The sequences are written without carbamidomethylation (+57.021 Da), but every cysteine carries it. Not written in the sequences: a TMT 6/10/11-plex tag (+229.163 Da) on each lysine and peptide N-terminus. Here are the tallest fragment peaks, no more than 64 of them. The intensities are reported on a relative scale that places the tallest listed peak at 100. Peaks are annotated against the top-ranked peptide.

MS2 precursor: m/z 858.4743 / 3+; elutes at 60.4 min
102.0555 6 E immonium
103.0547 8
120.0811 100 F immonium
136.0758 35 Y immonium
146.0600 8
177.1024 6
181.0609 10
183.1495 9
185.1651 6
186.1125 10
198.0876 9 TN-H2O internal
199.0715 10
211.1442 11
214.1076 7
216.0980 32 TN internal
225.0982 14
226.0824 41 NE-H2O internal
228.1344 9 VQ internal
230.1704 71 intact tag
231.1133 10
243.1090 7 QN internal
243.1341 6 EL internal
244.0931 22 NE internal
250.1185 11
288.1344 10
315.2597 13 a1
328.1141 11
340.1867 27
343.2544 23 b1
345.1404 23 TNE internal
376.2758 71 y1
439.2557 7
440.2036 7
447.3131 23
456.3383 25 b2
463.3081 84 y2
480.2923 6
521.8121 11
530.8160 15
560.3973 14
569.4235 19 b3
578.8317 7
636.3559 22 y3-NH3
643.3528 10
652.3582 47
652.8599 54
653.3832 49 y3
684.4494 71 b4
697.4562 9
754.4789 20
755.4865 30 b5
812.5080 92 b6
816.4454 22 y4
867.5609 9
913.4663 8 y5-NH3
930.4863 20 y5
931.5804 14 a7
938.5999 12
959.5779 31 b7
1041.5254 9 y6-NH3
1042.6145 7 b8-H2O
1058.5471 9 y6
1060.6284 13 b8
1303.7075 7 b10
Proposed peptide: ILLDAGFTNELVQNYW[+3.9949]SK, 90%
Mods: oxidation to kynurenine on W16; Formula: C113[13C]8H187N25[15N]2O34; Theoretical neutral mass: 2572.3943 Da; Mass error: +2.6 ppm; Matched intensity: 70%; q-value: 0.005; Protein: Voltage-dependent calcium channel subunit alpha-2/delta-1 (Cacna2d1, O08532); Taxon: Mus musculus; Neutral mass: 2572.401 Da; Residues the ladder does not order: N9-E10, L11-V12

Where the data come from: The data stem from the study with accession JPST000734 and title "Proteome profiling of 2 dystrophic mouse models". The sample was sourced from Mus musculus. Recorded for this sample: strain: C57BL/6 background; material: tibialis anterior muscle; health: mixed: healthy and Duchenne muscular dystrophy models; time: 80 weeks of age; multiplexed genotypes: wild type, mdx, mdx52 (3 mice each); fraction: IEF fraction 37. Digestion enzyme: trypsin. Instrument: Q Exactive; fragmentation: HCD.